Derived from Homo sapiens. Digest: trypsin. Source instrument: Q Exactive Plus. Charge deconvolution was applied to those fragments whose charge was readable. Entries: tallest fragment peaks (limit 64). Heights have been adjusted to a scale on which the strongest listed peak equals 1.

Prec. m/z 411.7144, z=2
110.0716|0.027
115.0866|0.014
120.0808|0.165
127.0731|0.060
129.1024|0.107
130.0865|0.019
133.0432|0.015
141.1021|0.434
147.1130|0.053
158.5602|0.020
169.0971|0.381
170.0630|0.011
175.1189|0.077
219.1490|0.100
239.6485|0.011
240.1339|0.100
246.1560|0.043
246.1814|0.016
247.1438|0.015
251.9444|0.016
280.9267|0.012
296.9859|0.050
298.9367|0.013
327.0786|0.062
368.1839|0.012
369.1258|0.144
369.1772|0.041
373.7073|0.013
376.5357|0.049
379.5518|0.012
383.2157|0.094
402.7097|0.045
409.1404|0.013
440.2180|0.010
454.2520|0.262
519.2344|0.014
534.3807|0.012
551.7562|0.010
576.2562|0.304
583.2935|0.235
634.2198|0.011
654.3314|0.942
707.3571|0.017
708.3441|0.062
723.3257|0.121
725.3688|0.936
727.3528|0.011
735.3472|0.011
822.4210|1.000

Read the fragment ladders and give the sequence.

Precursor: m/z 411.7144; charge: 2+; neutral mass: 821.414 Da.

y ions: C-terminus first, starting mass water plus a proton (19.018):
y1 175.1189: +156.1011 = R
y2 246.1560: +71.0371 = A
y3 383.2157: +137.0597 = H
y4 454.2520: +71.0363 = A
y5 583.2935: +129.0415 = E
y6 654.3314: +71.0379 = A
y7 725.3688: +71.0374 = A
Final y -> MH+: 97.05 = P

From the N-terminus, the b series, with one proton (1.007) as its origin:
b2 169.0971: +168.0898 = a gap that may be A + P (this step gives no order)
b3 240.1339: +71.0368 = A
b4 369.1772: +129.0433 = E
b5 440.2180: +71.0408 = A
Last b -> MH+ - H2O (whole peptide): 364.19 = a stretch of undetermined residues

This spectrum was matched to PAAEAHAR, which has a computed mass of 821.414 Da.

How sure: 99%
Peak identities:
| m/z | ion |
|---|---|
| 110.07 | immonium H |
| 141.10 | a2 |
| 169.10 | b2 |
| 175.12 | y1 |
| 240.13 | b3 |
| 246.16 | y2 |
| 369.18 | b4 |
| 383.22 | y3 |
| 402.71 | parent-H2O(2+) |
| 440.22 | b5 |
| 454.25 | y4 |
| 583.29 | y5 |
| 654.33 | y6 |
| 707.36 | y7-H2O |
| 708.34 | y7-NH3 |
| 725.37 | y7 |
| 822.42 | parent |